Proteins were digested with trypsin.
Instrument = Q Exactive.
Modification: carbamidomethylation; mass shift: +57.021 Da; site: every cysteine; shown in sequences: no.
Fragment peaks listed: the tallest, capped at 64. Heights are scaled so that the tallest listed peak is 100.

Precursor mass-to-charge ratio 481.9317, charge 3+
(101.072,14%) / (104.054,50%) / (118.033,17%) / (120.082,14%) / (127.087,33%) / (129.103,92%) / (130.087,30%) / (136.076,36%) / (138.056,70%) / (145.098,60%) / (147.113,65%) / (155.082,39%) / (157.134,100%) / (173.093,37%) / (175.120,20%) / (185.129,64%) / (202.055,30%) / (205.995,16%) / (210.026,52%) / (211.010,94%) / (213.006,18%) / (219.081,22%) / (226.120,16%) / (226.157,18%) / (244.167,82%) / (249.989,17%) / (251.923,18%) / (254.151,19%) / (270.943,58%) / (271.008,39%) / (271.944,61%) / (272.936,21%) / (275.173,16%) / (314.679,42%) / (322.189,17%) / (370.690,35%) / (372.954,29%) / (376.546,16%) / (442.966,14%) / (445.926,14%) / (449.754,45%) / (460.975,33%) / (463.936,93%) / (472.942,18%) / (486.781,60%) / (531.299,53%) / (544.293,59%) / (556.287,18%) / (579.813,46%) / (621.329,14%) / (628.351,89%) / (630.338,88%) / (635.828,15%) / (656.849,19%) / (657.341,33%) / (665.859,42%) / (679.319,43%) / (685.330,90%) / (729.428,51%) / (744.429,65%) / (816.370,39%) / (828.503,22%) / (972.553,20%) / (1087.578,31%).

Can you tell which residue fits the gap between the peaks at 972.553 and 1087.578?
It works out to 115.025, which fits aspartate (D) (residue mass 115.027).

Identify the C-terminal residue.
The residue is lysine (K).

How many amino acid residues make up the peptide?
The peptide has 14 residues.

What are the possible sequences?
LATADGSVSLREPK (99%)

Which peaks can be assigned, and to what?
y1-H2O at 129.10, y1-NH3 at 130.09, y1 at 147.11, a2 at 157.13, b2 at 185.13, y2-H2O at 226.16, y2 at 244.17, y8-NH3²⁺ at 449.75, y9²⁺ at 486.78, y10²⁺ at 544.29, y11²⁺ at 579.81, y12-H2O²⁺ at 621.33, y12²⁺ at 630.34, y13-H2O²⁺ at 656.85, y13-NH3²⁺ at 657.34, y13²⁺ at 665.86, y6 at 729.43, y7 at 828.50, y9 at 972.55, y10 at 1087.58

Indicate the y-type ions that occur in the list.
y1, y2, y6, y7, y9, y10, y11, y12 and y13.